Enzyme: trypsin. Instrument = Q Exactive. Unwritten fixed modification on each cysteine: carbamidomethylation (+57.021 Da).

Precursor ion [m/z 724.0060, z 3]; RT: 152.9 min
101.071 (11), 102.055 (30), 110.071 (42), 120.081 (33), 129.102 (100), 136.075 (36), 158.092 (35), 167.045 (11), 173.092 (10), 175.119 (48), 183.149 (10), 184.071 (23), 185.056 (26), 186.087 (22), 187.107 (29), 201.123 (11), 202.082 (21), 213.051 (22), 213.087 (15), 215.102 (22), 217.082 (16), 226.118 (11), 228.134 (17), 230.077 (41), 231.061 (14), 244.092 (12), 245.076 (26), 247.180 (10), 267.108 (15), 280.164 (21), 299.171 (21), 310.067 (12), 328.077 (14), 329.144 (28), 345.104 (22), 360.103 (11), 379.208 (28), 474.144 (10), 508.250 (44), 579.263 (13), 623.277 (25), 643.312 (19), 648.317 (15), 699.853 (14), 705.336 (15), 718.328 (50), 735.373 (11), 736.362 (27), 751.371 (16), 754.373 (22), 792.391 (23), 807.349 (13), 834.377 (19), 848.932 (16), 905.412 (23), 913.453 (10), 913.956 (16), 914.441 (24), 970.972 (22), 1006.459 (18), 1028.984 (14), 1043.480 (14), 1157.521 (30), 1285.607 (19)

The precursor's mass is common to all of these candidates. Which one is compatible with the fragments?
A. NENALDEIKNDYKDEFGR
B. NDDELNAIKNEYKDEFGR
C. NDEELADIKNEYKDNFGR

Answer: B (NDDELNAIKNEYKDEFGR). Matched b and y ions: 7 for A, 20 for B and 5 for C.

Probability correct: 0.99
Fragment annotation: imm E = 102.055 | imm F = 120.081 | imm Y = 136.075 | y1-NH3+ = 158.092 | y1+ = 175.119 | NA internal = 186.087 | a2+ = 202.082 | b2-NH3+ = 213.051 | DE-CO internal = 217.082 | LN internal = 228.134 | b2+ = 230.077 | DD internal = 231.061 | NE internal = 244.092 | DE internal = 245.076 | LNA internal = 299.171 | b3-NH3+ = 328.077 | b3+ = 345.104 | DDE internal = 360.103 | y3+ = 379.208 | b4+ = 474.144 | y4+ = 508.250 | y9++ = 579.263 | y5+ = 623.277 | y10++ = 643.312 | y11++ = 699.853 | p-NH3+++ = 718.328 | y12++ = 735.373 | y6+ = 751.371 | y13++ = 792.391 | y14++ = 848.932 | y15++ = 913.453 | y15++ iso1 = 913.956 | y7+ = 914.441 | y16++ = 970.972 | y8+ = 1043.480 | y9+ = 1157.521 | y10+ = 1285.607